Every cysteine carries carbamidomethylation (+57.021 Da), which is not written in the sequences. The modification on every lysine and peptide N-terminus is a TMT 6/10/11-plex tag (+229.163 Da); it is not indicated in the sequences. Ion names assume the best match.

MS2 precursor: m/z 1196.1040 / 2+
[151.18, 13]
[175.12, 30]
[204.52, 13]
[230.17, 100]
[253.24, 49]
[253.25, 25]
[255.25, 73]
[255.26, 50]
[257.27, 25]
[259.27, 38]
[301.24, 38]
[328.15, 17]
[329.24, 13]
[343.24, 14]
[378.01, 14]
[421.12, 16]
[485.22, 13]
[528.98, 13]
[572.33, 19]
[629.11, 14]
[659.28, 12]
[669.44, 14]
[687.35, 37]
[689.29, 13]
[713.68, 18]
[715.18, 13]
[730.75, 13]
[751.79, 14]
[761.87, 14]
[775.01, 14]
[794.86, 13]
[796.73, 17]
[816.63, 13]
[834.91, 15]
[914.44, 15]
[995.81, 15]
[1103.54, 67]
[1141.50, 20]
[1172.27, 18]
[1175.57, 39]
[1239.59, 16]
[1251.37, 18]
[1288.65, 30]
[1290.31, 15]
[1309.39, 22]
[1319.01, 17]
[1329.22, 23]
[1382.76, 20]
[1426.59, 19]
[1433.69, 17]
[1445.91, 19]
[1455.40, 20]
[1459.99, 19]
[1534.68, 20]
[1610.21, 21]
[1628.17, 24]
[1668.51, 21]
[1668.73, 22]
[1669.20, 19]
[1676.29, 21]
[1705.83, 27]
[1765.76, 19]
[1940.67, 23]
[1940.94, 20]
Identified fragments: y1 175.12, y9 1175.57, y10 1288.65, b1 329.24, b4 572.33, b5 687.35, b9 1103.54, a1 301.24, intact tag 230.17
Candidate: VGADDTLSDIPTEWTSWLR
Conf.: strong, 90%
Modified residues: only the fixed ones
Theoretical neutral mass: 2390.1957 Da
Matched intensity: 25%
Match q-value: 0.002
Neutral mass: 2390.193 Da

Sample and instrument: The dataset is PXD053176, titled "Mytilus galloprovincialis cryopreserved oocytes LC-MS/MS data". The analysed material came from Mytilus galloprovincialis. Protease used: trypsin. MS used: LTQ Orbitrap Elite.